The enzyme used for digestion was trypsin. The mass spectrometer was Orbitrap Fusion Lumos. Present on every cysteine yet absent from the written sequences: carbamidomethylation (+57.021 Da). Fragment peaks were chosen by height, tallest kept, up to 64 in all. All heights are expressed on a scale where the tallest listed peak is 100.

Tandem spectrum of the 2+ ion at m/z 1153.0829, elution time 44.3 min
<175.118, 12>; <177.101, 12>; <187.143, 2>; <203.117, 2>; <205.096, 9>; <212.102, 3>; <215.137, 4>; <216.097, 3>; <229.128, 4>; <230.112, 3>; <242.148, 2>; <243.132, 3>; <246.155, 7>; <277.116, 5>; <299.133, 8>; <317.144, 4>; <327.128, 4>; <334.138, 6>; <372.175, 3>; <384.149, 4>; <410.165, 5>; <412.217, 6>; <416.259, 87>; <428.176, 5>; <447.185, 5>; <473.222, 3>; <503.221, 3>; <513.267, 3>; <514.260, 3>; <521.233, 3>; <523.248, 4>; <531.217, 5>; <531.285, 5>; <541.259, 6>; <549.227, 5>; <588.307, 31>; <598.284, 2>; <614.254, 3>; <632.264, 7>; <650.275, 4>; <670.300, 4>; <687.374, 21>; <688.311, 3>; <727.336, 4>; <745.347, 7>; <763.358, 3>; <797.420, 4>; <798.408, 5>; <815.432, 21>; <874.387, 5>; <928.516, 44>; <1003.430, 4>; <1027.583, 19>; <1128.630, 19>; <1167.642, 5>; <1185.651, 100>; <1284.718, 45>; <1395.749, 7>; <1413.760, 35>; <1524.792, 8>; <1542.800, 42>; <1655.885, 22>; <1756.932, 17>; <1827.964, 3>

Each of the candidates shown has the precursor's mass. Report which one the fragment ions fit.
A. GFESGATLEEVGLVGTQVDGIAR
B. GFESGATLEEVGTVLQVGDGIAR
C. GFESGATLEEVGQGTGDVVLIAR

B (GFESGATLEEVGTVLQVGDGIAR). Matches among the b and y ions: 17 for A, 22 for B and 15 for C.

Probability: 0.99
Explained peaks:
y1: 175.118
a2: 177.101
int. TL-CO: 187.143
b2: 205.096
int. GAT-H2O: 212.102
int. TL: 215.137
int. SGA: 216.097
y2-NH3: 229.128
int. GAT: 230.112
int. LQ: 242.148
int. LE: 243.132
y2: 246.155
int. FE: 277.116
int. SGAT: 317.144
b3: 334.138
int. LEE: 372.175
y4: 416.259
int. TLEE: 473.222
y5-NH3: 514.260
a6: 521.233
b6-H2O: 531.217
y5: 531.285
b6: 549.227
y6: 588.307
b7-H2O: 632.264
b7: 650.275
y7: 687.374
b8-H2O: 745.347
b8: 763.358
y8-H2O: 797.420
y8-NH3: 798.408
y8: 815.432
b9-H2O: 874.387
y9: 928.516
b10-H2O: 1003.430
y10: 1027.583
y11: 1128.630
y12-H2O: 1167.642
y12: 1185.651
y13: 1284.718
y14-H2O: 1395.749
y14: 1413.760
y15-H2O: 1524.792
y15: 1542.800
y16: 1655.885
y17: 1756.932
y18: 1827.964